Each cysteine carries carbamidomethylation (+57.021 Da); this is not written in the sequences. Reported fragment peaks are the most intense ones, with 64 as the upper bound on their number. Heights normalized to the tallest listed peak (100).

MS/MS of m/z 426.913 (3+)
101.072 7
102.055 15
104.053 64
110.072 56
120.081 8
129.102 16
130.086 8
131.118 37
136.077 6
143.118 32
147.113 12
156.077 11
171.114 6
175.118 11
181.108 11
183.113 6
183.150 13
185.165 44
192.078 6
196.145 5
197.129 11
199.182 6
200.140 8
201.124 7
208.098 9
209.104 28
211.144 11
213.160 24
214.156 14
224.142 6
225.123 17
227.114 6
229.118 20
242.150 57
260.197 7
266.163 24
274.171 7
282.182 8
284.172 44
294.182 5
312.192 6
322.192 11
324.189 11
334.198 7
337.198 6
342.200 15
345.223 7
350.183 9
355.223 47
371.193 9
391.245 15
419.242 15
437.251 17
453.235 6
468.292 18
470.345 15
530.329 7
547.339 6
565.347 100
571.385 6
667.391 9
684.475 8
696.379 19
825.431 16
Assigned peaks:
147.113  y1
284.172  y2
468.292  y4
565.347  y5
696.379  y6
825.431  y7
242.150  b2
129.102  y1-H2O
130.086  y1-NH3
266.163  y2-H2O
337.198  y3-H2O
224.142  b2-H2O
225.123  b2-NH3
214.156  a2
181.108  int. AH-CO
183.150  int. PL-CO
185.165  int. LV-CO
201.124  int. VE-CO
209.104  int. AH
211.144  int. PL
213.160  int. LV
229.118  int. VE
282.182  int. PLA
324.189  int. LVE-H2O
342.200  int. LVE
419.242  int. PLAH
101.072  Imm-Q
102.055  Imm-E
104.053  Imm-M
110.072  Imm-H
Top hit: LQLVEMPLAHK - 99%
Modifications: none; Chemical formula: C58H99N15O15S; Calculated mass: 1277.7166 Da; Source protein: Serpin H1 (Serpinh1, P29457); Residues: 252-262; Neutral mass: 1277.717 Da; Order not fixed by the main ion series: L1-Q2, L3-V4, L8-A9

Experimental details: Source organism: Rattus norvegicus. Protein cleavage by trypsin. Instrument | Q Exactive HF-X. Processing: isotope clusters collapsed and converted to charge 1; other peaks left as measured.